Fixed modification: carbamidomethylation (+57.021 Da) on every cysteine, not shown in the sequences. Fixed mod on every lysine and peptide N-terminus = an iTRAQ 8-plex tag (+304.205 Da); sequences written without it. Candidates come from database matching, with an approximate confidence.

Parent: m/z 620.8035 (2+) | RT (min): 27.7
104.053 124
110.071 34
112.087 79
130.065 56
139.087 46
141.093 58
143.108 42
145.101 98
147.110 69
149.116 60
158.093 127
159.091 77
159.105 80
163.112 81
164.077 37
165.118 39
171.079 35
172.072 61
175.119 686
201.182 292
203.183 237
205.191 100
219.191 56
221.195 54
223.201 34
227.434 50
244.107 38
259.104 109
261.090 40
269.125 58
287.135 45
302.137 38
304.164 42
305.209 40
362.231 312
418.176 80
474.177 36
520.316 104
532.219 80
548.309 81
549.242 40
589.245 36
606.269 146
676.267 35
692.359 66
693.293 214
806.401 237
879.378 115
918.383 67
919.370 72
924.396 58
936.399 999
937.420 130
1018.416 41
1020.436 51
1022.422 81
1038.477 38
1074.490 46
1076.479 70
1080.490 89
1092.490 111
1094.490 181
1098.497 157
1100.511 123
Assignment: GWSGNMER 99%
Modifications: only the fixed ones
Chemical formula: C45[13C]7H81N16[15N]O16S
Calculated monoisotopic mass: 1239.5973 Da
Bonds covered: 7 of 7
Protein's organism: Capra hircus
Observed mass: 1239.592 Da
Peptide ends: one end was not made by the enzyme
Stretches of unproven order: none
Fragment annotation:
- imm(M), 104.053
- imm(R-17), 112.087
- y1-17, 158.093
- imm(W), 159.091
- y1, 175.119
- SGN internal, 259.104
- y2-17, 287.135
- y2, 304.164
- whole tag, 305.209
- b1, 362.231
- y3-17, 418.176
- a2, 520.316
- y4-17, 532.219
- b2, 548.309
- y4, 549.242
- y5-17, 589.245
- y5, 606.269
- y6-17, 676.267
- b4, 692.359
- y6, 693.293
- b5, 806.401
- y7, 879.378

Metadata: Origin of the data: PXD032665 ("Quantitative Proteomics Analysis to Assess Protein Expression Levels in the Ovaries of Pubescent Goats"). The biological material was derived from Capra hircus. Sample conditions: strain: Anhui white goat; material: ovary; itraq mix: prepubertal and pubertal ovaries. Proteins were digested with trypsin. Acquired on Q Exactive HF.